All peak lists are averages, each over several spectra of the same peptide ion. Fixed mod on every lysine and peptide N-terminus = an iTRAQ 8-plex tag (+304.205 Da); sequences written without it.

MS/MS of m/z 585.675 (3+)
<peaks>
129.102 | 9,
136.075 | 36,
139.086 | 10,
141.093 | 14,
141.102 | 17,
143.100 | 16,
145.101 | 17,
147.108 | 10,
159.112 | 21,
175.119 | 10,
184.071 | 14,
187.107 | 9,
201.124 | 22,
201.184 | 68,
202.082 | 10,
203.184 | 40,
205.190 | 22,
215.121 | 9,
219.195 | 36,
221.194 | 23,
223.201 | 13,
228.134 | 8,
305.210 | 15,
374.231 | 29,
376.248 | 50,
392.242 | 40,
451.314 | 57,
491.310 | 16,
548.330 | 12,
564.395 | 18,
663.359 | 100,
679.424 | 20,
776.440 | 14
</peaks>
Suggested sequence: SVGDLNSVDLK, probability 0.99
Molecular formula: C62[13C]14H131N19[15N]2O25 | Matched intensity: 36% | Bonds covered: 8 of 10 | Protein: Phosphoglycerate kinase 2, chloroplastic (At1g56190, P50318) | Organism: Arabidopsis thaliana | Residues the ladder does not order: N6-V8
Peak identities:
ion	m/z
cleaved tag	305.210
b1	392.242
y1	451.314
b2	491.310
b3	548.330
y2	564.395
b4	663.359
y3	679.424
b5	776.440

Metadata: Sample source (organism): Arabidopsis thaliana. Fragmentation was done with HCD.